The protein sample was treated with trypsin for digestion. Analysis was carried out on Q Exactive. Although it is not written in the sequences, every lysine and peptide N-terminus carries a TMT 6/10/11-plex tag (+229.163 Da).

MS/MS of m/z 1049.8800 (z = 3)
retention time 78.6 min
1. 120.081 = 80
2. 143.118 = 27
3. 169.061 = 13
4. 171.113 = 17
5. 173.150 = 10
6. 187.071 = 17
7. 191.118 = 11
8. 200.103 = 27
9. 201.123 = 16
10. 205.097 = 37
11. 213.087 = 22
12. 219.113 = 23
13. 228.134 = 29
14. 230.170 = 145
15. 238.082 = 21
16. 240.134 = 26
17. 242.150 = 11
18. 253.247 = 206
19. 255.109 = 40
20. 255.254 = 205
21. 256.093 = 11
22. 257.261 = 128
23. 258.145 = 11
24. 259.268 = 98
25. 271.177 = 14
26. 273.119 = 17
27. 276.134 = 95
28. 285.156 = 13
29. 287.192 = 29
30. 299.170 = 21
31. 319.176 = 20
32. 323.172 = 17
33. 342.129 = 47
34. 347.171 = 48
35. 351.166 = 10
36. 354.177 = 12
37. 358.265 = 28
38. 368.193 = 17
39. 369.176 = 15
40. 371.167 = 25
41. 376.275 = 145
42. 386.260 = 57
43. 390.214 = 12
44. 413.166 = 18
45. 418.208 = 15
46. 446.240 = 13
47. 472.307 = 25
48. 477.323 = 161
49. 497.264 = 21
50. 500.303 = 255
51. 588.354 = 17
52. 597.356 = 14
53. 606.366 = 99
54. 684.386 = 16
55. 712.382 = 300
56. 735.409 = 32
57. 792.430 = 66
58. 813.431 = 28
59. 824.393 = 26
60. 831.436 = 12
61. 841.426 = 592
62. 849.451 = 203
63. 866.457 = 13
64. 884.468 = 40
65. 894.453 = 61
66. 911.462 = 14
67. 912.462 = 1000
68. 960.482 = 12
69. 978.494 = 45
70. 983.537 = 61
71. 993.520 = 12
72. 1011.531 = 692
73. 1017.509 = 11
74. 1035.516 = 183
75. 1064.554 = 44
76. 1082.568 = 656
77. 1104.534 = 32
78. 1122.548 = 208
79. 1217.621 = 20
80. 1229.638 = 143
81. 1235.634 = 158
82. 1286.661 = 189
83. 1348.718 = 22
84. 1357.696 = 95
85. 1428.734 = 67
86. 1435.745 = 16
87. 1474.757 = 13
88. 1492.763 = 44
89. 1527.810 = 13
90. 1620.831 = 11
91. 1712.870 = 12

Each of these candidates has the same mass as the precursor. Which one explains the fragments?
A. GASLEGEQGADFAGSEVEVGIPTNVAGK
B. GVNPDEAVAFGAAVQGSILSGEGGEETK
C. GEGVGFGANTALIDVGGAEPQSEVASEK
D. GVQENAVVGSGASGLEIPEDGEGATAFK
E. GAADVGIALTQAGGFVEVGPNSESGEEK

The answer is B. b and y ion matches: 2 for A, 29 for B, 2 for C, 3 for D and 2 for E.

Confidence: almost certain, 99%
Fragment assignments: {"immonium F": 120.081, "int(AV-CO)": 143.118, "int(GE-H2O)": 169.061, "int(AV)": 171.113, "int(GE)": 187.071, "int(AF-CO)": 191.118, "int(GAA)": 200.103, "int(SI)": 201.123, "int(FG)": 205.097, "int(PD)": 213.087, "int(AF)": 219.113, "int(VQ)": 228.134, "tag ion": 230.170, "int(GSI-H2O)": 240.134, "int(AVA)": 242.150, "int(QGS-H2O)": 255.109, "int(GSI)": 258.145, "int(QGS)": 273.119, "int(AFG)": 276.134, "int(VQG)": 285.156, "b1": 287.192, "int(AVQ)": 299.170, "int(PDE)": 342.129, "int(AFGA)": 347.171, "a2": 358.265, "y1": 376.275, "b2": 386.260, "int(PDEA)": 413.166, "a3": 472.307, "y2": 477.323, "b3": 500.303, "y3-H2O": 588.354, "b4": 597.356, "y3": 606.366, "a5": 684.386, "b5": 712.382, "y4": 735.409, "y5": 792.430, "a6": 813.431, "b6-NH3": 824.393, "y6-H2O": 831.436, "b6": 841.426, "y6": 849.451, "a7": 884.468, "b7-H2O": 894.453, "b7": 912.462, "y7-H2O": 960.482, "y7": 978.494, "a8": 983.537, "b8-H2O": 993.520, "b8": 1011.531, "y8-H2O": 1017.509, "y8": 1035.516, "b9-H2O": 1064.554, "b9": 1082.568, "y9-H2O": 1104.534, "y9": 1122.548, "y10-H2O": 1217.621, "b10": 1229.638, "y10": 1235.634, "b11": 1286.661, "y11": 1348.718, "b12": 1357.696, "b13": 1428.734, "y12": 1435.745, "y13-H2O": 1474.757, "y13": 1492.763, "b14": 1527.810, "y14": 1620.831, "b16": 1712.870}